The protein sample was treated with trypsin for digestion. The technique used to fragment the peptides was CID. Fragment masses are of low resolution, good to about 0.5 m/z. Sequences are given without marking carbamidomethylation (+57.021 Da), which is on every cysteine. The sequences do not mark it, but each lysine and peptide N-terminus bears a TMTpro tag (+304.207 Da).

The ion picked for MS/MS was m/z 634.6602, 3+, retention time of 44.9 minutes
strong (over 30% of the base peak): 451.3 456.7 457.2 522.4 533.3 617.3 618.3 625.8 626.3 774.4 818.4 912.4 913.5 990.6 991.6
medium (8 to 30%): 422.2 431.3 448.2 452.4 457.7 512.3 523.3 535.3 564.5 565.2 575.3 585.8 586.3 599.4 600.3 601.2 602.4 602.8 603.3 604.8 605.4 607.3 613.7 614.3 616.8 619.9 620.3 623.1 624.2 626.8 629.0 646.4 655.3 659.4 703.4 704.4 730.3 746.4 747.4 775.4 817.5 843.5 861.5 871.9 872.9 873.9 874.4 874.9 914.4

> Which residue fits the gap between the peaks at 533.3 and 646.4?
They sit 113.1 apart, and that matches leucine or isoleucine (L/I) (residue mass 113.1).

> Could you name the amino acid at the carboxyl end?
Arginine (R)

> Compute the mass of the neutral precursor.
1900.959 Da = 3 × (m/z − 1.00728).

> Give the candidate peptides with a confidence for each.
VELGASEPCTLEHR (0.99)

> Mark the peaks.
456.7 = y7(2+); 533.3 = b2; 600.3 = y10(2+); 646.4 = b3; 655.3 = y5; 703.4 = b4; 704.4 = b4+i; 774.4 = b5; 775.4 = b5+i; 843.5 = b6-H2O; 861.5 = b6; 912.4 = y7; 913.5 = y7+i; 990.6 = b7; 991.6 = b7+i